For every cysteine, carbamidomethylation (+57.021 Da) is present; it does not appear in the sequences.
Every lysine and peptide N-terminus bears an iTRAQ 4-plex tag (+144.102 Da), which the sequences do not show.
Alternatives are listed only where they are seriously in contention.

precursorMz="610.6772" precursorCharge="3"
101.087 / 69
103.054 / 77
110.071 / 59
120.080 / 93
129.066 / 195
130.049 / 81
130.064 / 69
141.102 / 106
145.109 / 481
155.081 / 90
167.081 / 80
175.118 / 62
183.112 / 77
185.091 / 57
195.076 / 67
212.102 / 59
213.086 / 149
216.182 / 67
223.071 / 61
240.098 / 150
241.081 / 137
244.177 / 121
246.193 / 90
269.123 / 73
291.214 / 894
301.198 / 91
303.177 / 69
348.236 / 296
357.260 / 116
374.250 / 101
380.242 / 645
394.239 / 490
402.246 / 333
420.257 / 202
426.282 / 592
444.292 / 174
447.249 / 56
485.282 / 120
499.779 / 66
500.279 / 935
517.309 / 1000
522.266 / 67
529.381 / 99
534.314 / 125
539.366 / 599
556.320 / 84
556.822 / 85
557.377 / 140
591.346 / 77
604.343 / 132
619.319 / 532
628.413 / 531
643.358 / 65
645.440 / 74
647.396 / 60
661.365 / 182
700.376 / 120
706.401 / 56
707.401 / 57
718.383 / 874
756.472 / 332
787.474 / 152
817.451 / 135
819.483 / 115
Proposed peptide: VLSLAQEQVGGSPEK (confidence 99%)
Formula: C74[13C]6H136N20[15N]2O26
Explained intensity: 61%
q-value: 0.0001
Precursor neutral mass: 1829.010 Da
Residues the ladder does not order: E7-Q8
Explained peaks:
101.087 / 69 ?
103.054 / 77 ?
110.071 / 59 ?
120.080 / 93 ?
129.066 / 195 ?
130.049 / 81 ?
130.064 / 69 ?
141.102 / 106 ?
145.109 / 481 tag ion
155.081 / 90 ?
167.081 / 80 internal SP-H2O
175.118 / 62 ?
183.112 / 77 ?
185.091 / 57 internal SP
195.076 / 67 ?
212.102 / 59 ?
213.086 / 149 ?
216.182 / 67 a1
223.071 / 61 ?
240.098 / 150 ?
241.081 / 137 ?
244.177 / 121 b1
246.193 / 90 ?
269.123 / 73 ?
291.214 / 894 y1
301.198 / 91 ?
303.177 / 69 ?
348.236 / 296 ?
357.260 / 116 b2
374.250 / 101 ?
380.242 / 645 ?
394.239 / 490 ?
402.246 / 333 y2-H2O
420.257 / 202 y2
426.282 / 592 b3-H2O
444.292 / 174 b3
447.249 / 56 ?
485.282 / 120 ?
499.779 / 66 ?
500.279 / 935 y3-NH3
517.309 / 1000 y3
522.266 / 67 ?
529.381 / 99 a4
534.314 / 125 ?
539.366 / 599 b4-H2O
556.320 / 84 ?
556.822 / 85 ?
557.377 / 140 b4
591.346 / 77 ?
604.343 / 132 y4
619.319 / 532 ?
628.413 / 531 b5
643.358 / 65 y5-H2O
645.440 / 74 ?
647.396 / 60 ?
661.365 / 182 y5
700.376 / 120 y6-H2O
706.401 / 56 ?
707.401 / 57 ?
718.383 / 874 y6
756.472 / 332 b6
787.474 / 152 ?
817.451 / 135 y7
819.483 / 115 ?

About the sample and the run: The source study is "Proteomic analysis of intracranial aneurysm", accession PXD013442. Organism(s): Homo sapiens. Conditions of this sample: material: brain vessel tissue; groups in itraq mix: control and three intracranial aneurysm subgroups (pooled). Proteolytic enzyme: trypsin. Instrument = LTQ Orbitrap; fragmentation = HCD.